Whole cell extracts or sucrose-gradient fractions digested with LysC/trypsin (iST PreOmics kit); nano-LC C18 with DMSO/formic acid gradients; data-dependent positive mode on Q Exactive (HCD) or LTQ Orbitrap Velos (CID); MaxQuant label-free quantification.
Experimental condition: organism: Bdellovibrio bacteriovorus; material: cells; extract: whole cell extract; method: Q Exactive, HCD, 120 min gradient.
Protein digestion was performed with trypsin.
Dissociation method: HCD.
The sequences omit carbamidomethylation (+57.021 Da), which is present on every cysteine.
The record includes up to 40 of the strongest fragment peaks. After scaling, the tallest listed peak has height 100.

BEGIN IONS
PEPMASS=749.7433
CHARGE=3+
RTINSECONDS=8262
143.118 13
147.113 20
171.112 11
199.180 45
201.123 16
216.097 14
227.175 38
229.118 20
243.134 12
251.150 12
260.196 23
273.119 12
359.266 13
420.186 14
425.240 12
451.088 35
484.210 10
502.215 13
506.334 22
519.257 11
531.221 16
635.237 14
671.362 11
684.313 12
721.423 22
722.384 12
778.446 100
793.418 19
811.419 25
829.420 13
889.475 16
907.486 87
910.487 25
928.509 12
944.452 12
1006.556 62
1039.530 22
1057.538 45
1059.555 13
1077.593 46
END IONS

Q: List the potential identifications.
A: ILESIDGTVEIAVEGSQFVLK - 99%

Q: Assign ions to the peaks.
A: 143.12 is int AV-CO, 147.11 is y1, 171.11 is int AV, 199.18 is a2, 201.12 is int SI, 216.10 is int SQ, 227.18 is b2, 229.12 is int ID, 243.13 is int LE, 260.20 is y2, 273.12 is int GSQ, 359.27 is y3, 420.19 is int GSQF, 425.24 is b4-H2O, 506.33 is y4, 671.36 is b6, 721.42 is y6, 778.45 is y7, 811.42 is b8-H2O, 889.48 is y8-H2O, 907.49 is y8, 910.49 is b9-H2O, 1006.56 is y9, 1039.53 is b10-H2O, 1057.54 is b10, 1077.59 is y10

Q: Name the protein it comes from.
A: Beta sliding clamp (B9G79_00140, A0A1Z3N3P9, Bdellovibrio bacteriovorus), residues 208 to 228.

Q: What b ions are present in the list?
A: b2, b6 and b10.